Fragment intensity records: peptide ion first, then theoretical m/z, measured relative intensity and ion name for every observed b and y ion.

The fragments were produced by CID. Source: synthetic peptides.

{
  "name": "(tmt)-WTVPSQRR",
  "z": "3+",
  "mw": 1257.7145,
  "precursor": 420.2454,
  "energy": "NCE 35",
  "mass": [175.119,230.143,273.659,322.185,331.220,371.720,459.279,517.297,542.809,546.311,616.366,643.363,800.450,843.480,928.509],
  "height": [31,17,2,98,3,9,7,100,69,9,67,30,2,1,2],
  "ann": ["y1","y3 2+","y4 2+","y5 2+","y2","y6 2+","y3","b2","b7 2+","y4","b3","y5","b5","y7","b6"]
}

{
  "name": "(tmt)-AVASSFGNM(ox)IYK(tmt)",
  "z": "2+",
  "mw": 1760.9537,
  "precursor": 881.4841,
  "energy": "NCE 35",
  "mass": [376.276,400.276,471.313,539.339,558.345,849.467,970.523,1362.693],
  "height": [1,2,1,2,1,100,1,1],
  "ann": ["y1","b2","b3","y2","b4","b7","y6","y10"]
}

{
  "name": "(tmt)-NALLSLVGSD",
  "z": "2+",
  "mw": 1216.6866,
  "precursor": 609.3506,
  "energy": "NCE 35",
  "mass": [221.077,278.098,377.167,415.250,490.251,528.334,577.283,641.418,690.367,728.450,803.451,841.534,940.603,997.624],
  "height": [9,32,30,4,12,32,27,41,9,21,4,75,100,20],
  "ann": ["y2","y3","y4","b2","y5","b3","y6","b4","y7","b5","y8","b6","b7","b8"]
}

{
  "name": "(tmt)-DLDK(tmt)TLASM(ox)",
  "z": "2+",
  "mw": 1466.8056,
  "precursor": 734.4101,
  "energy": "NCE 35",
  "mass": [253.085,345.197,458.281,465.787,516.310,573.308,608.371,651.887,895.512,930.566,1010.539,1031.614,1123.623,1144.698,1215.735,1302.767],
  "height": [1,12,3,5,12,100,75,57,29,3,3,3,6,3,4,1],
  "ann": ["y2","b1","b2","b4 2+","b5 2+","b3","b7 2+","b8 2+","y6","b4","y7","b5","y8","b6","b7","b8"]
}

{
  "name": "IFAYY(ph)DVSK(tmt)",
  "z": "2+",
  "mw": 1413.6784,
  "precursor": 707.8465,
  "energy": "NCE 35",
  "mass": [261.160,332.197,376.276,460.720,463.308,495.260,542.252,562.376,577.770,651.304,677.403,738.290,853.317,920.433,952.385,1039.417,1083.496,1154.533],
  "height": [13,15,50,1,100,5,40,18,79,17,41,12,12,44,36,17,38,24],
  "ann": ["b2","b3","y1","y5 2+","y2","b4","y6 2+","y3","y7 2+","y8 2+","y4","b5","b6","y5","b7","b8","y6","y7"]
}

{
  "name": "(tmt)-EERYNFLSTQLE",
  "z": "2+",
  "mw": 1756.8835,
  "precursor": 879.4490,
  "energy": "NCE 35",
  "mass": [359.213,488.255,490.251,534.769,577.283,591.311,634.827,635.825,644.357,685.351,690.367,700.346,749.380,805.922,807.420,837.435,921.463,1068.531,1114.542,1181.615,1268.647,1270.643,1369.695,1399.685,1497.754],
  "height": [6,5,1,4,5,8,6,1,4,9,2,4,100,77,21,2,3,5,2,10,3,2,3,6,2],
  "ann": ["b1","b2","y4","b6 2+","y5","b7 2+","b8 2+","y10 2+","b3","b9 2+","y6","y11 2+","b10 2+","b11 2+","b4","y7","b5","b6","y9","b7","b8","y10","b9","y11","b10"]
}

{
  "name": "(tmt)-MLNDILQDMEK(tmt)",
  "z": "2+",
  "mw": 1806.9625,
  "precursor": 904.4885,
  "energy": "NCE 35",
  "mass": [361.211,376.276,474.295,505.318,588.338,636.359,703.365,751.386,816.449,879.444,929.533,992.528,1057.591,1105.612,1172.618,1220.639,1303.659,1334.682,1432.701,1447.766],
  "height": [14,24,11,7,11,80,100,20,30,17,19,33,14,59,60,11,5,18,16,14],
  "ann": ["b1","y1","b2","y2","b3","y3","b4","y4","b5","y5","b6","y6","b7","y7","b8","y8","b9","y9","b10","y10"]
}